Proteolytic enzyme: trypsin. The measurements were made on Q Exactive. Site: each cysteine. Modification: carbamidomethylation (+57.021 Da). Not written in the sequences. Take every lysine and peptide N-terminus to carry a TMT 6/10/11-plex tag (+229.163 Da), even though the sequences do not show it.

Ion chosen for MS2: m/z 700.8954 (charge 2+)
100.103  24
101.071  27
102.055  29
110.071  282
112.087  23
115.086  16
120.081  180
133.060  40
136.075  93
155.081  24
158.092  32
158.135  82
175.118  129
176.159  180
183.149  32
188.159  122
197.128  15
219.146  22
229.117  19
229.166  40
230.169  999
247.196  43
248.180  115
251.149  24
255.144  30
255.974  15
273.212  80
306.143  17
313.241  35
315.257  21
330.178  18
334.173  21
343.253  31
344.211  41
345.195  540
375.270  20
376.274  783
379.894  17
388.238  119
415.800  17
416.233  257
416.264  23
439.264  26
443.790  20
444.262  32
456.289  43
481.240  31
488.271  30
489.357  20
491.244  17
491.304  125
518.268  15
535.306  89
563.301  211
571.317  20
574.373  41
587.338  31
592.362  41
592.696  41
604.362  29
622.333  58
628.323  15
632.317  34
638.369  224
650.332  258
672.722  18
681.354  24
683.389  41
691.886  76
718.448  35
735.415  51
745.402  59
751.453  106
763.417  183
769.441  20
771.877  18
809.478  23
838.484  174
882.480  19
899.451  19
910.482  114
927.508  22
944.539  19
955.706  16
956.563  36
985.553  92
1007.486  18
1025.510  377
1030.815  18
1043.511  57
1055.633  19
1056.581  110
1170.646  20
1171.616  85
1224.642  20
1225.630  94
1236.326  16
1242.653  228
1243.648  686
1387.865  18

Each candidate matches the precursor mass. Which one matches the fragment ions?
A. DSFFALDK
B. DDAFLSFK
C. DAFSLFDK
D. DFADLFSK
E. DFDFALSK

C = DAFSLFDK.

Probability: 99%
Peak identities: 120.081 is imm. F; 230.169 is cleaved tag; 306.143 is AFS internal; 345.195 is b1; 376.274 is y1; 388.238 is a2; 416.233 is b2; 491.304 is y2; 535.306 is a3; 563.301 is b3; 622.333 is a4; 632.317 is b4-H2O; 638.369 is y3; 650.332 is b4; 691.886 is precursor-H2O^2; 745.402 is b5-H2O; 751.453 is y4; 763.417 is b5; 838.484 is y5; 910.482 is b6; 985.553 is y6; 1025.510 is b7; 1056.581 is y7